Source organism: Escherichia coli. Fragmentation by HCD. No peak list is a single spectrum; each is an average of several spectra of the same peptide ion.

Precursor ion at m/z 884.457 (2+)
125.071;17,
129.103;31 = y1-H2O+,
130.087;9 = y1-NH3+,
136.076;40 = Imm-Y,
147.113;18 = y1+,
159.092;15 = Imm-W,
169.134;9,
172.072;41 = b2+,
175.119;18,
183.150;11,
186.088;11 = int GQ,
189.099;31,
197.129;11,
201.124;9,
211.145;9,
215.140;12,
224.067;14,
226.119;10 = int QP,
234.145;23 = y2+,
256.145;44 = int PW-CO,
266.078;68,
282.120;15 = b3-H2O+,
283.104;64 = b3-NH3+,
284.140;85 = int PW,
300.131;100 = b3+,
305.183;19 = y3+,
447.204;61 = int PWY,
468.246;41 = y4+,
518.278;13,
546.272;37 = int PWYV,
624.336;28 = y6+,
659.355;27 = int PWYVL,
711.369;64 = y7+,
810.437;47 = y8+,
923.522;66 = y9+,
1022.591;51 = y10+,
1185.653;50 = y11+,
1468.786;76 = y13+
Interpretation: NGQPWYVLVSGVYASK
Reliability: 99%
PTMs: none | Calculated mass: 1766.8992 Da | Matched intensity: 83% | Protein match: Cell division protein DamX (damX, P11557) | Protein positions: 381-396